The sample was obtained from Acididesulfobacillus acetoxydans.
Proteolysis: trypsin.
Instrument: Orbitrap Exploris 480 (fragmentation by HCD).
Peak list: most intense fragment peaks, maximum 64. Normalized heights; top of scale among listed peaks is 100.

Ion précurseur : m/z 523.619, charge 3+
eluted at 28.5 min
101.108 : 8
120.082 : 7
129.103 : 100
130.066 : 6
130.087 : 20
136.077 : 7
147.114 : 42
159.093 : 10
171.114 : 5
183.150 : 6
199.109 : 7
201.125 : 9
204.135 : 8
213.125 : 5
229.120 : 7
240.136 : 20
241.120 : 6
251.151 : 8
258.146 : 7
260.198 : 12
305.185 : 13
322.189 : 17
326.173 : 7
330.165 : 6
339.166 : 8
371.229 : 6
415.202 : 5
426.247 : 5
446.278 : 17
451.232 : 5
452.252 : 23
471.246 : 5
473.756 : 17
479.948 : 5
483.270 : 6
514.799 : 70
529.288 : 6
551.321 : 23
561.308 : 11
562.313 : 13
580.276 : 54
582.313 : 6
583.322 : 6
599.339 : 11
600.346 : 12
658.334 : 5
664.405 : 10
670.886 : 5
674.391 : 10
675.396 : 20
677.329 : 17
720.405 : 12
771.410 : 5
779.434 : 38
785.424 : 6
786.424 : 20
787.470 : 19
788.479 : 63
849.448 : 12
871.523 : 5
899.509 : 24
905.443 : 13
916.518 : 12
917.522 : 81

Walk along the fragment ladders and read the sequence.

From precursor m/z 523.619 and charge 3+, the neutral mass comes to 1567.835 Da.

y ions, from the C-terminus, starting at water plus a proton (19.018):
y1 147.114: +128.096 = K
y2 204.135: +57.021 = G
y3 305.185: +101.050 = T
y4 452.252: +147.067 = F
y5 551.321: +99.069 = V
y6 664.405: +113.084 = L/I
y7 779.434: +115.029 = D
Intact peptide (MH+) less the final y ion: 789.41 = residues left unassigned

b series (read from the N-terminus; start 1.007, a proton):
b2 251.151: +250.144 = possibly H + L/I
b3 322.189: +71.038 = A
b4 451.232: +129.043 = E
b5 580.276: +129.044 = E
b6 677.329: +97.053 = P
b8 905.443: +228.114 = possibly D + L/I, or E + V

Between the cleavages of b 677.329 and y 779.434, by the precursor mass: 113.09 = L/I

So far the sequence reads <gap 250.144>AEEPLDLVFTGK, with masses in place of the unread parts. Mass does not tell L from I, so L stands for either.

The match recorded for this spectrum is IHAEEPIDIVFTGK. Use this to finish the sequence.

- IH: calculated 250.143, observed 250.144
The peptide's calculated mass is 1567.825 Da.

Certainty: high, 99%
Annotation:
* 101.108 = Imm-K
* 120.082 = Imm-F
* 129.103 = y1-18
* 130.087 = y1-17
* 147.114 = y1
* 204.135 = y2
* 251.151 = b2
* 305.185 = y3
* 322.189 = b3
* 326.173 = internal PID
* 330.165 = b6-18^2
* 339.166 = b6^2
* 451.232 = b4
* 452.252 = y4
* 551.321 = y5
* 580.276 = b5
* 664.405 = y6
* 677.329 = b6
* 779.434 = y7
* 905.443 = b8
Probably co-isolated: KELIDWLK (2+), giving b2 258.146, y2 260.198, b3 371.229, y3 446.278, y4 561.308, b5 599.339, y5 674.391, b6 785.424, y6 787.470, y7 916.518